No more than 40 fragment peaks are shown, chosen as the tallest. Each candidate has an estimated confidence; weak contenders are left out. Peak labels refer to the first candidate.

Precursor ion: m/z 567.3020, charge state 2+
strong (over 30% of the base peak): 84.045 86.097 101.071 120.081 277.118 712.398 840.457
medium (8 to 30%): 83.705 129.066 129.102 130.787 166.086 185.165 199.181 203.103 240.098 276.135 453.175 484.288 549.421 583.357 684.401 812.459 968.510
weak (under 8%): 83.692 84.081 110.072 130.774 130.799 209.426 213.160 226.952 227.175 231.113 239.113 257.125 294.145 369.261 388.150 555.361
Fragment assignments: imm E-H2O = 84.045, imm L/I = 86.097, imm Q = 101.071, imm F = 120.081, y1 = 166.086, a2 = 185.165, b2 = 213.160, int. QQ = 257.125, y2-H2O = 276.135, y2-NH3 = 277.118, y2 = 294.145, b3 = 369.261, b4 = 484.288, a5 = 555.361, b5 = 583.357, a6 = 684.401, b6 = 712.398, a7 = 812.459, b7 = 840.457, b8 = 968.510
ID: VIRDVEQQF
Estimated probability: 0.99
Modified residues: none
Monoisotopic mass: 1132.5877 Da
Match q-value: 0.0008
Protein match: DNA replication licensing factor MCM6 (MCM6, Q14566)
Location: 164-172
Organism: Homo sapiens

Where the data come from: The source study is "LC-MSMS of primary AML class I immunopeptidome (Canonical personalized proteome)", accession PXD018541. Organism: Homo sapiens. The study sought tumor-specific antigens for an anti-leukemia vaccine by deep profiling of MHC class I-presented peptides from primary acute myeloid leukemia samples of 19 patients. Immunopeptidomes were searched against personalized canonical proteomes derived from each patient's RNA sequencing. One patient sample was expanded as a xenograft tumor in immunodeficient mice. Sample details: material: leukemic blasts; clinical group: acute myeloid leukemia; extract: MHC class I peptides. Digestion protocol: none (no protease). The spectra were recorded on Q Exactive HF.